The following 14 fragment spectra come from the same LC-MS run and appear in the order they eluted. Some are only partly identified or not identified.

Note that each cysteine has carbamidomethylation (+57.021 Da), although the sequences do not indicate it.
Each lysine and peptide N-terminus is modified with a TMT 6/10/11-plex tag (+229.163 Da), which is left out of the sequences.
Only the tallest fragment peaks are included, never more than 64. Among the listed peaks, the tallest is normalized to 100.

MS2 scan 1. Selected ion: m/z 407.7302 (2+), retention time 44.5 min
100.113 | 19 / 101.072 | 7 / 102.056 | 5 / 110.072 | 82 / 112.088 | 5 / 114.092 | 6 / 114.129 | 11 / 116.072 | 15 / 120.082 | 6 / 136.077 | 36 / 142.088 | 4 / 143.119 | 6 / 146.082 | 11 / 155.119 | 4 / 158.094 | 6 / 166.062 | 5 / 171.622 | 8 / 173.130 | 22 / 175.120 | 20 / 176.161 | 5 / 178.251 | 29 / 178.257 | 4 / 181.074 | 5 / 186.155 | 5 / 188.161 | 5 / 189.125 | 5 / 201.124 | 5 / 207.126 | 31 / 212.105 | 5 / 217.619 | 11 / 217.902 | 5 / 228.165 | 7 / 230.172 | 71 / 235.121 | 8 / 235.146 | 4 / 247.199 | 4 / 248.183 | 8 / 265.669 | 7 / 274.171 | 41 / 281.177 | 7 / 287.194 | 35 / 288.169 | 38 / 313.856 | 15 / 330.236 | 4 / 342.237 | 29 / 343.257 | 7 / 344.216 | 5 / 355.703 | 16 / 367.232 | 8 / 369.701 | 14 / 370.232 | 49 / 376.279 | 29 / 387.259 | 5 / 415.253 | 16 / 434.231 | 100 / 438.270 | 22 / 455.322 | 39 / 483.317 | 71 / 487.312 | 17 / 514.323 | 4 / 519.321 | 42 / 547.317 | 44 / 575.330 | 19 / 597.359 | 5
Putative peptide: no peptide assigned

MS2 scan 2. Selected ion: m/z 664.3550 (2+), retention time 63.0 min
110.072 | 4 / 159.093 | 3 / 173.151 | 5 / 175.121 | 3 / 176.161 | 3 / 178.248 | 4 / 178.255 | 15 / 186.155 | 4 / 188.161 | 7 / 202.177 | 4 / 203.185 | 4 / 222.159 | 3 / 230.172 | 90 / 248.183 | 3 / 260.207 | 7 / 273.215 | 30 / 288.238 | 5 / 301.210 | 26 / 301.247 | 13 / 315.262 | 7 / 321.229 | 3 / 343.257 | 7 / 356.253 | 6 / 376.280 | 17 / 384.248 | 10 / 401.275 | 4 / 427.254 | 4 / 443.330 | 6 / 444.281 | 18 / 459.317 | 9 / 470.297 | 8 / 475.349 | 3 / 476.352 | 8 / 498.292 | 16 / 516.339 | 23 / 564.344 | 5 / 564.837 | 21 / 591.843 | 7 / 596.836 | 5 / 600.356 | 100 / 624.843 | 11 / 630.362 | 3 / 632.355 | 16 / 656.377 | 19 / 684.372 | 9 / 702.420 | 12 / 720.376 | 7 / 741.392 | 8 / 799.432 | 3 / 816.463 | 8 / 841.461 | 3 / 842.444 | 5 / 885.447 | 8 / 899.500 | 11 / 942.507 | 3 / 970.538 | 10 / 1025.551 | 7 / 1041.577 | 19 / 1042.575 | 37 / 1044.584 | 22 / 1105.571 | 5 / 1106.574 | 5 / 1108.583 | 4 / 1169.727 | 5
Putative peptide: unidentified

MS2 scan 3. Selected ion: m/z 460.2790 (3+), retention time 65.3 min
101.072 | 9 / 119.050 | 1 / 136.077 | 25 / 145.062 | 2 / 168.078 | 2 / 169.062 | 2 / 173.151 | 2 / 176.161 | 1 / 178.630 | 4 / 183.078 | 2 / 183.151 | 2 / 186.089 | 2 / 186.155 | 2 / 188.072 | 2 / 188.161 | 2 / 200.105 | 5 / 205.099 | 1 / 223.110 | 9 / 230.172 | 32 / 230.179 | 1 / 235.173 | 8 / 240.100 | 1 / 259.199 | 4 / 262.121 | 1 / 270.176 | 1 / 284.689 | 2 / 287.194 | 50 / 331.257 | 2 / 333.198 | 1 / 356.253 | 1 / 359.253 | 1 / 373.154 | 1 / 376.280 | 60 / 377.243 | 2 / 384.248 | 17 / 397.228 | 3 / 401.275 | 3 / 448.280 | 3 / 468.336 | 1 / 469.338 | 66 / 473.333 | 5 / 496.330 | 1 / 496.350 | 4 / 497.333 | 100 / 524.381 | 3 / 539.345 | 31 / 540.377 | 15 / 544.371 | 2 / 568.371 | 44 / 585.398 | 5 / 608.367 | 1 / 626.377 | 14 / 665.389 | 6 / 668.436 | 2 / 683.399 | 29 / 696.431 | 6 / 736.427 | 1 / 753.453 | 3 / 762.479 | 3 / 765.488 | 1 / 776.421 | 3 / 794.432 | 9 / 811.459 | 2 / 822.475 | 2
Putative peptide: GPIAQGSYK
Confidence in the match: almost certain, 99%
What each peak is: imm(Q) at 101.072, imm(Y) at 136.077, int GS at 145.062, int QG at 186.089, int AQ at 200.105, tag ion at 230.172, a1 at 259.199, y2^2 at 270.176, b1 at 287.194, y4-H2O^2 at 333.198, a2 at 356.253, y1-NH3 at 359.253, y1 at 376.280, b2 at 384.248, y5-H2O^2 at 397.228, a3 at 469.338, b3 at 497.333, y2 at 539.345, a4 at 540.377, b4 at 568.371, y3-H2O at 608.367, y3 at 626.377, y4-H2O at 665.389, a5 at 668.436, y4 at 683.399, b5 at 696.431, b6-NH3 at 736.427, b6 at 753.453, y5-NH3 at 794.432, y5 at 811.459, b7-H2O at 822.475

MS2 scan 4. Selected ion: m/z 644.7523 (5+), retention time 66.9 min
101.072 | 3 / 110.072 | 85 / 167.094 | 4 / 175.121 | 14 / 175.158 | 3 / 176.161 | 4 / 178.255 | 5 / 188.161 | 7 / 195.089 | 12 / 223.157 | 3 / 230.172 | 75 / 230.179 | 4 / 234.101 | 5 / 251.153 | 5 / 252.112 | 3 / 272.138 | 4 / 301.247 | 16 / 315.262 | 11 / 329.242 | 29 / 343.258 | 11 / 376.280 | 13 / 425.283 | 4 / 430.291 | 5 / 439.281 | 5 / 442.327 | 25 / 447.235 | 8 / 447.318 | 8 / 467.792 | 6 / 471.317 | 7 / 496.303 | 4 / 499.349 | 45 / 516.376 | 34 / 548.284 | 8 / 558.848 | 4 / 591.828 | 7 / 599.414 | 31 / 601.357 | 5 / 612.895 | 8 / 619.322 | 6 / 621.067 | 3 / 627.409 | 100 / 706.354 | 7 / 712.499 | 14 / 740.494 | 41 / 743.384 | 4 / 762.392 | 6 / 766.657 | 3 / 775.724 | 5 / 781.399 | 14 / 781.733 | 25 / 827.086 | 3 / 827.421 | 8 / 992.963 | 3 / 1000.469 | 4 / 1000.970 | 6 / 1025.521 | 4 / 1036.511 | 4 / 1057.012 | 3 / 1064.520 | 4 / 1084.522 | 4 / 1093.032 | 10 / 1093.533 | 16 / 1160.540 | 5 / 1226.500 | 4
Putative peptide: unknown

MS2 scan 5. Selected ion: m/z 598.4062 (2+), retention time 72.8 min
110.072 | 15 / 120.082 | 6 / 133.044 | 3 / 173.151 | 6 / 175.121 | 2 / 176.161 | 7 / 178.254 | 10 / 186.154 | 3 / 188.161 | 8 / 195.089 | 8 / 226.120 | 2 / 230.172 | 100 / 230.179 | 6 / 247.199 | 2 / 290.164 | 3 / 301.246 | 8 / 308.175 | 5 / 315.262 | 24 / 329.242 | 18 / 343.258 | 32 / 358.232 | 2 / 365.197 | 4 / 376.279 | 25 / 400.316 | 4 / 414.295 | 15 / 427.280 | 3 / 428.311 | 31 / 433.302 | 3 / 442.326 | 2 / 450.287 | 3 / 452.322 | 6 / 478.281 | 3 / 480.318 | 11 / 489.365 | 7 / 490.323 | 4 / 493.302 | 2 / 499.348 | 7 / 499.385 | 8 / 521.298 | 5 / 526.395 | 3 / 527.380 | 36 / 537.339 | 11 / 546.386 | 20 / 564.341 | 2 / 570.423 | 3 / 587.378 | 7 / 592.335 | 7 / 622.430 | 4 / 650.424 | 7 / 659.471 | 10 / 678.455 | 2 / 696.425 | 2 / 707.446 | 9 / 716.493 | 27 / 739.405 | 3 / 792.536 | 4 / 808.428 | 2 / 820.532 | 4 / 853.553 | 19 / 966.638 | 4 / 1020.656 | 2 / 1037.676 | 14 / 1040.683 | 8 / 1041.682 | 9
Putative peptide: LHGLGIK
Confidence in the match: almost certain, 99%
What each peak is: imm(H) at 110.072, tag ion at 230.172, int HGL at 308.175, a1 at 315.262, b1 at 343.258, int HGLG at 365.197, y1 at 376.279, y6^2 at 427.280, a2 at 452.322, b2 at 480.318, y2 at 489.365, b3 at 537.339, y3 at 546.386, a4 at 622.430, b4 at 650.424, y4 at 659.471, b5 at 707.446, y5 at 716.493, a6 at 792.536, b6 at 820.532, y6 at 853.553

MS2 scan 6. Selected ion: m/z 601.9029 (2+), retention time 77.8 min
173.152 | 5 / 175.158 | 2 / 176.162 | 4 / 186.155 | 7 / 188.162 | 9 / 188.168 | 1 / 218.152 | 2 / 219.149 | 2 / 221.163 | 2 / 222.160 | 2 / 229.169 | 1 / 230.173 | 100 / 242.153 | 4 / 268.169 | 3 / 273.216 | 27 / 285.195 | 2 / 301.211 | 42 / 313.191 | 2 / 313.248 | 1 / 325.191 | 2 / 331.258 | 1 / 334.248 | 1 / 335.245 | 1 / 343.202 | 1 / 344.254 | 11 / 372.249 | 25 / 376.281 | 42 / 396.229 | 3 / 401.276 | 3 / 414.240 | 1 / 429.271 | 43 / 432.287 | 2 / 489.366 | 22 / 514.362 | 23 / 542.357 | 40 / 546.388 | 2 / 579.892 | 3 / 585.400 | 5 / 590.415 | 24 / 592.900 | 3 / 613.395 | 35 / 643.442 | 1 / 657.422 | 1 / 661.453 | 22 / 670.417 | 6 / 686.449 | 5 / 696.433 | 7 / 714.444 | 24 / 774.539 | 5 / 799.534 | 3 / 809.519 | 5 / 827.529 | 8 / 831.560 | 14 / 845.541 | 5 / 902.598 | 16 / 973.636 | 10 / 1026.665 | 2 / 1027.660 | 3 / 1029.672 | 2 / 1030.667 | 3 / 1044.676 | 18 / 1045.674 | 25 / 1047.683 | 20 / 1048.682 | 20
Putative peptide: unassigned

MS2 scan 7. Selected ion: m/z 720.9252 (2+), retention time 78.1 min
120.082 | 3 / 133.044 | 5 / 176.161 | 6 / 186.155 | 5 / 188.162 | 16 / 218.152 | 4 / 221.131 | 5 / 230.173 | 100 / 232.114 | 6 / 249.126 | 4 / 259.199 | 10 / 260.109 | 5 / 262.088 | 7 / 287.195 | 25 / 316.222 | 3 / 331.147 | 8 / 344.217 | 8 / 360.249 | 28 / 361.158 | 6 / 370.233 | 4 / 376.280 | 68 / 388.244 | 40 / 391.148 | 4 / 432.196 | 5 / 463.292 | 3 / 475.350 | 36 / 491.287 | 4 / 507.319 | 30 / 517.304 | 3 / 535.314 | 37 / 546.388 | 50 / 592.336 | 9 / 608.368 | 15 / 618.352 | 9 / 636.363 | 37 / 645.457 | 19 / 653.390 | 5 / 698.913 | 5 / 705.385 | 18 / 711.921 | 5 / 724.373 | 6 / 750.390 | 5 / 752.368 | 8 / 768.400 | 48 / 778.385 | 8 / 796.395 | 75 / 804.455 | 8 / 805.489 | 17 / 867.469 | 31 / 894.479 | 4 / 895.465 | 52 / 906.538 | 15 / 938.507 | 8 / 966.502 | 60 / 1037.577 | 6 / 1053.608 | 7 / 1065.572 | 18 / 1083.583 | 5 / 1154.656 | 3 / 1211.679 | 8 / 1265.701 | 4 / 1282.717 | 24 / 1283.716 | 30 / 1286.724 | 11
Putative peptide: GTFTCVAVK
Confidence in the match: almost certain, 99%
What each peak is: imm(F) at 120.082, imm(C(cam)) at 133.044, int TF-CO at 221.131, tag ion at 230.173, int CV-CO at 232.114, int TF at 249.126, a1 at 259.199, int CV at 260.109, int TC at 262.088, b1 at 287.195, int CVA at 331.147, a2 at 360.249, int TCV at 361.158, b2-H2O at 370.233, y1 at 376.280, b2 at 388.244, int TCVA at 432.196, y2 at 475.350, a3 at 507.319, b3-H2O at 517.304, b3 at 535.314, y3 at 546.388, a4 at 608.368, b4-H2O at 618.352, b4 at 636.363, y4 at 645.457, prec-H2O^2 at 711.921, a5 at 768.400, b5-H2O at 778.385, b5 at 796.395, y5 at 805.489, a6 at 867.469, b6 at 895.465, y6 at 906.538, a7 at 938.507, b7 at 966.502, a8 at 1037.577, y7 at 1053.608, b8 at 1065.572, y8 at 1154.656

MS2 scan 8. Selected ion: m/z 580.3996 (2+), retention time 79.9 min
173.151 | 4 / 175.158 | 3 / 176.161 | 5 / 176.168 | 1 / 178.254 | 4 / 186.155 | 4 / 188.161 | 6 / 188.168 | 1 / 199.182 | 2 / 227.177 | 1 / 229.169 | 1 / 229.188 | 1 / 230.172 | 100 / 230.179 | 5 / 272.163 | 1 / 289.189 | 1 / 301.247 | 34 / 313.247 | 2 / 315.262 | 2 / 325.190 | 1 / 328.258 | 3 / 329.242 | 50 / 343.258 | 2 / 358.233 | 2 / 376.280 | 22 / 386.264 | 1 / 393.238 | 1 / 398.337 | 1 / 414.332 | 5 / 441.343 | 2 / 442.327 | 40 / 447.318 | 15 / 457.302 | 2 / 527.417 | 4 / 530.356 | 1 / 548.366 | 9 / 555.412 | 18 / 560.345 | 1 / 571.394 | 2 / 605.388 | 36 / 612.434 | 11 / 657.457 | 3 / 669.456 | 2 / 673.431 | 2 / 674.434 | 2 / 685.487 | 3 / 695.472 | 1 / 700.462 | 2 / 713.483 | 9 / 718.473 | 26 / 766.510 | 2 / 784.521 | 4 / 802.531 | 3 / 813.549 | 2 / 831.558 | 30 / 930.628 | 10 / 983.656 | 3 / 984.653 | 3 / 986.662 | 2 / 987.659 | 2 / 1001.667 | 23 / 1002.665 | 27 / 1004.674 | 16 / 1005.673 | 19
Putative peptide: VLLGTAK
Confidence in the match: highly likely, 95%
What each peak is: int LL-CO at 199.182, int LL at 227.177, tag ion at 230.172, int LGT at 272.163, a1 at 301.247, b1 at 329.242, y1 at 376.280, a2 at 414.332, b2 at 442.327, y2 at 447.318, a3 at 527.417, y3-H2O at 530.356, y3 at 548.366, b3 at 555.412, prec-H2O^2 at 571.394, y4 at 605.388, b4 at 612.434, a5 at 685.487, b5-H2O at 695.472, y5-H2O at 700.462, b5 at 713.483, y5 at 718.473, b6-H2O at 766.510, b6 at 784.521, y6-H2O at 813.549, y6 at 831.558

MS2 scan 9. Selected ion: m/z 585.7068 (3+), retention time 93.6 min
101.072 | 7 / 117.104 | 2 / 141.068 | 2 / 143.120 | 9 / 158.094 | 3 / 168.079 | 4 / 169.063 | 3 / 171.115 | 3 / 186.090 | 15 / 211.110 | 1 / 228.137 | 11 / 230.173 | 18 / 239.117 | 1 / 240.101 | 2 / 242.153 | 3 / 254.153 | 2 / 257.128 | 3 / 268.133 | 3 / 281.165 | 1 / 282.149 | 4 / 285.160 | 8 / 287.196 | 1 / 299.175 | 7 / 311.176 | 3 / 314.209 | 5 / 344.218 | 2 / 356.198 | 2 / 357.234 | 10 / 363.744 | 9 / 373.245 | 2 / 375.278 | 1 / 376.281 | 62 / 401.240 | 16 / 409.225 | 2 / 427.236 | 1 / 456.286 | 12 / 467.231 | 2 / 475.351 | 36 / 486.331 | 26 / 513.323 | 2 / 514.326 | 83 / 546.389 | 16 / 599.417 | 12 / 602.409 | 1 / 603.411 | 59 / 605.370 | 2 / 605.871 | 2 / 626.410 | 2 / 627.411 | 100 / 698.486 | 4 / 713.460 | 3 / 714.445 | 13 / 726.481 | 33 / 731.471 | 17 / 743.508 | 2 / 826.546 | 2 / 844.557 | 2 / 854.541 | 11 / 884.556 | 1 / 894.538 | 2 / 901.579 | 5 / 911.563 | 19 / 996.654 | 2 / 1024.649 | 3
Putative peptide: GGGIIVQGLQGAVK
Confidence in the match: almost certain, 99%
What each peak is: imm(Q) at 101.072, int GI-CO at 143.120, int QG-CO at 158.094, int GI at 171.115, int QG at 186.090, int VQ at 228.137, tag ion at 230.173, int LQ at 242.153, int QGA at 257.128, int VQG at 285.160, b1 at 287.196, int QGL at 299.175, b2 at 344.218, int GLQG at 356.198, a3 at 373.245, y1 at 376.281, b3 at 401.240, int QGLQ at 427.236, y2 at 475.351, a4 at 486.331, b4 at 514.326, y3 at 546.389, a5 at 599.417, y4 at 603.411, b5 at 627.411, a6 at 698.486, y5-NH3 at 714.445, b6 at 726.481, y5 at 731.471, a7 at 826.546, y6 at 844.557, b7 at 854.541, y7-NH3 at 884.556, b8-NH3 at 894.538, y7 at 901.579, b8 at 911.563, a9 at 996.654, b9 at 1024.649

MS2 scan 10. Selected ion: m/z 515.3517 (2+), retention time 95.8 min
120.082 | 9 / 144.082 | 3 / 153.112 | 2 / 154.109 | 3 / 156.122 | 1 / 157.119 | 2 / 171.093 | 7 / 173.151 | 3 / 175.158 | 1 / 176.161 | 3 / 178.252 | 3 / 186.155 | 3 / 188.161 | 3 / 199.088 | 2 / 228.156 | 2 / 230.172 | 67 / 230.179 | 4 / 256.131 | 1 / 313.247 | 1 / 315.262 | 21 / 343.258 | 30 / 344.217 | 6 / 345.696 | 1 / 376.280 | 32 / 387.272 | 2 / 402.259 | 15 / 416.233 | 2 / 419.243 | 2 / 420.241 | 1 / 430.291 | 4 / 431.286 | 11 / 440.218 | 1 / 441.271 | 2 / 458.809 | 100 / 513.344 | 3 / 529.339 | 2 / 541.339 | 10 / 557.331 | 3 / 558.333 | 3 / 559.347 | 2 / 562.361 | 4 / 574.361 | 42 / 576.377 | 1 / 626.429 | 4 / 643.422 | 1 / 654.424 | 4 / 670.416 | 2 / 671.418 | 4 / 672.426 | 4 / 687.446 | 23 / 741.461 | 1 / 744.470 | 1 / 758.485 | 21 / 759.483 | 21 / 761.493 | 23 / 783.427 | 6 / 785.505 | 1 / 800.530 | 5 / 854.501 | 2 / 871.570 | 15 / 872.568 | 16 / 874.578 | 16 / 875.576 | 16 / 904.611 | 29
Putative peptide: unidentified

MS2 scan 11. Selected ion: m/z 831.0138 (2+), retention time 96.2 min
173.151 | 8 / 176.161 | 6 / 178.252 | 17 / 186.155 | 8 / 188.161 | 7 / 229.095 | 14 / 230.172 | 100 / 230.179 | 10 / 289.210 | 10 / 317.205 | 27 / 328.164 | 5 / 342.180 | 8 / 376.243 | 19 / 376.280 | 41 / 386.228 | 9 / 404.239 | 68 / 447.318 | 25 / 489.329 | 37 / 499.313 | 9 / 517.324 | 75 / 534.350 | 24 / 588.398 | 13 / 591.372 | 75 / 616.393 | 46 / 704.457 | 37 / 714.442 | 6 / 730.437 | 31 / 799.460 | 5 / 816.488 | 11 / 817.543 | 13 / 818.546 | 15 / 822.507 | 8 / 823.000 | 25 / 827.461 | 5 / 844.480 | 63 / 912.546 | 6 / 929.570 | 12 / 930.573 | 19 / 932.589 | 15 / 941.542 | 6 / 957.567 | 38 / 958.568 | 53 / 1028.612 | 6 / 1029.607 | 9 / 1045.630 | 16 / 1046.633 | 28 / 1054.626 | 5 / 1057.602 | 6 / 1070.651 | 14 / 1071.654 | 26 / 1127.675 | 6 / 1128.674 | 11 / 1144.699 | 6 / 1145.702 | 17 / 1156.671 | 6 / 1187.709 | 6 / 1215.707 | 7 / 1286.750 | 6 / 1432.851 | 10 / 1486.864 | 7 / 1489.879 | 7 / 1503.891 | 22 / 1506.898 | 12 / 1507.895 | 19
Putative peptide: SSLVNNLIGSAK
Confidence in the match: almost certain, 99%
What each peak is: int NN at 229.095, tag ion at 230.172, a1 at 289.210, b1 at 317.205, int VNN at 328.164, int NNL at 342.180, a2 at 376.243, y1 at 376.280, b2-H2O at 386.228, b2 at 404.239, y2 at 447.318, a3 at 489.329, b3-H2O at 499.313, b3 at 517.324, y3 at 534.350, a4 at 588.398, y4 at 591.372, b4 at 616.393, y5 at 704.457, b5 at 730.437, a6 at 816.488, y6 at 817.543, prec-NH3^2 at 822.507, b6-NH3 at 827.461, b6 at 844.480, a7 at 929.570, b7 at 957.567, y8-NH3 at 1028.612, y8 at 1045.630, b8 at 1070.651, b9 at 1127.675, y9 at 1144.699

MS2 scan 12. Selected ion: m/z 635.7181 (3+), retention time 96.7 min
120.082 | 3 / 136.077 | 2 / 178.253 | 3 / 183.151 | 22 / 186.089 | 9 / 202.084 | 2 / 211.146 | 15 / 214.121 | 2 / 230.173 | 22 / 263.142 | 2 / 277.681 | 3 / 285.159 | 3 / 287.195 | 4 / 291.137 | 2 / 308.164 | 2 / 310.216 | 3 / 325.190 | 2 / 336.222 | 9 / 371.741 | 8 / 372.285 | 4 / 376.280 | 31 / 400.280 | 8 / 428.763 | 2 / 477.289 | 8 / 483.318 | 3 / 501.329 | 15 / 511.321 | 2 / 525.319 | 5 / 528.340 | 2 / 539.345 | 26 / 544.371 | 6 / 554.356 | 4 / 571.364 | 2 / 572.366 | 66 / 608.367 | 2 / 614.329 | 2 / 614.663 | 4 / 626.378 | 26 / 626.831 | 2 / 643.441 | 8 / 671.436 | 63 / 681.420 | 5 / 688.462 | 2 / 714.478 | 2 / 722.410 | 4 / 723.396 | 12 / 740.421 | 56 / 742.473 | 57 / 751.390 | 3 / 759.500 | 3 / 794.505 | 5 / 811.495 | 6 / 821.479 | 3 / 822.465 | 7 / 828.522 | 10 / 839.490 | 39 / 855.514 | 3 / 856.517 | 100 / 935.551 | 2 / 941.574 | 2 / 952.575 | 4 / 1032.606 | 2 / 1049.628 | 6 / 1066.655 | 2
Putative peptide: GITAVANPLVNSYK
Confidence in the match: almost certain, 99%
What each peak is: imm(Y) at 136.077, int PL-CO at 183.151, int AN at 186.089, int NS at 202.084, int PL at 211.146, int VN at 214.121, tag ion at 230.173, int VAN at 285.159, b1 at 287.195, int PLV at 310.216, int NPL at 325.190, a2 at 372.285, y1 at 376.280, b2 at 400.280, b3-H2O at 483.318, b3 at 501.329, y7^2 at 525.319, y2 at 539.345, a4 at 544.371, b4-H2O at 554.356, b4 at 572.366, y3-H2O at 608.367, y3 at 626.378, a5 at 643.441, b5 at 671.436, a6 at 714.478, y4-H2O at 722.410, y4-NH3 at 723.396, y4 at 740.421, b6 at 742.473, y5-H2O at 821.479, y5-NH3 at 822.465, a7 at 828.522, y5 at 839.490, b7 at 856.517, y6 at 952.575, y7-NH3 at 1032.606, y7 at 1049.628, b9 at 1066.655

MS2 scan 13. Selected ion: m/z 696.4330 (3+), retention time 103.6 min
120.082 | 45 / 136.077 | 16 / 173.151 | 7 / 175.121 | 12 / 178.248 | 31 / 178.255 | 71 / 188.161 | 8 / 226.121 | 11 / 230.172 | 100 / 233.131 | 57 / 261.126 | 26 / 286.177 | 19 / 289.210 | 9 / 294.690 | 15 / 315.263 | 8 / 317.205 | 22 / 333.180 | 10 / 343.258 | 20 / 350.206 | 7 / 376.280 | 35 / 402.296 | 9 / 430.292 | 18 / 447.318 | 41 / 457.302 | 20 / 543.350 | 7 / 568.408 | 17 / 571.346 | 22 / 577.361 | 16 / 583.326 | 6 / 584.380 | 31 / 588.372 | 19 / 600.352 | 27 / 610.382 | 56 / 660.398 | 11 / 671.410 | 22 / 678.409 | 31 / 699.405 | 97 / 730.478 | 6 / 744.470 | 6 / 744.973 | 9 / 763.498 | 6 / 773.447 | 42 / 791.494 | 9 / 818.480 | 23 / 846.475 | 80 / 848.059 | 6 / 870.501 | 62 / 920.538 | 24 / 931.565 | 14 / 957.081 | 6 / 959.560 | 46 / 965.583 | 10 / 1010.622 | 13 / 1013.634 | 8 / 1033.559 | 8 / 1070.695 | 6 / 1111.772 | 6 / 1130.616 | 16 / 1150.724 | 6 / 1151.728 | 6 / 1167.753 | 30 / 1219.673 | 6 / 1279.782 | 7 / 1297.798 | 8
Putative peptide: SLFTLEPLKPQLSR
Confidence in the match: almost certain, 99%
What each peak is: imm(F) at 120.082, y1 at 175.121, tag ion at 230.172, a1 at 289.210, b1 at 317.205, a2 at 402.296, b2 at 430.292, int PLK at 568.408, b3 at 577.361, y5-NH3 at 583.326, y8^2 at 584.380, y5 at 600.352, b4-H2O at 660.398, b4 at 678.409, b9^2 at 744.470, b9^2 iso1 at 744.973, a5 at 763.498, b5 at 791.494, b6 at 920.538, b13^2 at 957.081, y7 at 1070.695, y8-NH3 at 1150.724, y8-NH3 iso1 at 1151.728, y8 at 1167.753

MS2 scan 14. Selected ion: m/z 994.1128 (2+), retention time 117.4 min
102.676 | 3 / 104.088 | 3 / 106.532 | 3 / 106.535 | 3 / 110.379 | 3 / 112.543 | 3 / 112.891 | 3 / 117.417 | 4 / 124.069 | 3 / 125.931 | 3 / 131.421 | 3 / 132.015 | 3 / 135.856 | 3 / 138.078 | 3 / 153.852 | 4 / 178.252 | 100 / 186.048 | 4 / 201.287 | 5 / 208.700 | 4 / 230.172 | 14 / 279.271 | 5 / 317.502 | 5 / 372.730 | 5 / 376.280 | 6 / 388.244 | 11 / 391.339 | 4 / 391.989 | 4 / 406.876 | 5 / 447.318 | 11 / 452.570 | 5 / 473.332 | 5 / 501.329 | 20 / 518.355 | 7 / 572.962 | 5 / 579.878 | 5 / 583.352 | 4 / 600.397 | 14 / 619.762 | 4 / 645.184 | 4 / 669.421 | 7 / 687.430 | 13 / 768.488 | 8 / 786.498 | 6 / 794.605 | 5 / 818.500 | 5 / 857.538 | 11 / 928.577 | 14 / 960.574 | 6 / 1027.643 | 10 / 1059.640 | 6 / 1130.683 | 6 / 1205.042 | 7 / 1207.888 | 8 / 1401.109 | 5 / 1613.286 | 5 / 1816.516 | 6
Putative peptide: ASLVSVAAVAAASAAAAK
Confidence in the match: almost certain, 99%
What each peak is: tag ion at 230.172, y1 at 376.280, b2 at 388.244, y2 at 447.318, a3 at 473.332, b3 at 501.329, y3 at 518.355, b4 at 600.397, b5-H2O at 669.421, b5 at 687.430, b6-H2O at 768.488, b6 at 786.498, y7 at 818.500, b7 at 857.538, b8 at 928.577, y9 at 960.574, b9 at 1027.643, y10 at 1059.640, y11 at 1130.683

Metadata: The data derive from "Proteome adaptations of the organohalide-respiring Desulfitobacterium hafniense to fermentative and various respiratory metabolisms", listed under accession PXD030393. This one is from Desulfitobacterium hafniense DCB-2. Sample details: strain: DCB-2; material: cells; extract: OFF-Gel peptide fraction; fraction: 12. Cleavage enzyme: trypsin. The mass spectrometer used was Orbitrap Fusion Lumos, with HCD as the fragmentation method.